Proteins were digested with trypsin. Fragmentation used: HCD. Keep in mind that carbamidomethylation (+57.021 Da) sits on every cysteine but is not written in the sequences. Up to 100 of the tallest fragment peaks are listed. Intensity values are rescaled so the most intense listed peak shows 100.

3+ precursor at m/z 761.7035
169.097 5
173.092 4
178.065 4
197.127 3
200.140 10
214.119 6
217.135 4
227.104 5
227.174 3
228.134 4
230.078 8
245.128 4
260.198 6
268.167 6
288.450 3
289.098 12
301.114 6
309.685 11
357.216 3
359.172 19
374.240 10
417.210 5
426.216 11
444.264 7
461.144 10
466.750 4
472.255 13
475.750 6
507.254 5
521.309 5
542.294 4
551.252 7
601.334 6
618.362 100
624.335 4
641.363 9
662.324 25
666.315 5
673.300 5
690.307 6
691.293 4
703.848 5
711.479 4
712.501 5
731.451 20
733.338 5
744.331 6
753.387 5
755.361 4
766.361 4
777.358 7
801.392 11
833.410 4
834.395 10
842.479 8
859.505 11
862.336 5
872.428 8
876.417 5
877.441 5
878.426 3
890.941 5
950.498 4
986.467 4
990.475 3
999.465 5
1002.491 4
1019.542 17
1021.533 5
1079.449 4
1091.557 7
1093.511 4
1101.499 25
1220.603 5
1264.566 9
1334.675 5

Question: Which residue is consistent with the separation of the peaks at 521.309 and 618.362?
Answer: The match is proline (P): gap 97.053, residue mass 97.053.

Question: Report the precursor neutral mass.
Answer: The neutral mass is 2282.089 Da, from (m/z − 1.00728) × 3.

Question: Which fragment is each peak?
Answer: {"260.198": "y2 +LK", "374.240": "y3 +N", "521.309": "y4 +F", "618.362": "y5 +P", "309.685": "y5^2", "731.451": "y6 +I", "859.505": "y7 +Q", "1019.542": "y8 +C", "200.140": "b2 +AK", "542.294": "b5 +LND", "641.363": "b6 +V", "801.392": "b7 +C", "872.428": "b8 +A", "986.467": "b9 +N", "1101.499": "b10 +D", "551.252": "b10^2", "1264.566": "b11 +Y", "357.216": "y3-NH3", "601.334": "y5-NH3", "842.479": "y7-NH3", "733.338": "y12-NH3^2", "624.335": "b6-NH3", "217.135": "int PF-CO", "228.134": "int LN", "230.078": "int ND", "245.128": "int PF", "289.098": "int CQ", "301.114": "int AND", "359.172": "int PFN", "461.144": "int CAND", "472.255": "int IPFN"}

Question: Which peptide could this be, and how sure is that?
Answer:
1) AKLNDVCANDYCQIPFNLK (99%)

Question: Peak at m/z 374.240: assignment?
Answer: Peak m/z 374.240 -> y3: the last 3 residues (NLK), charge 1+.

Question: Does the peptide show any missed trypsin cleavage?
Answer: 1: after K2.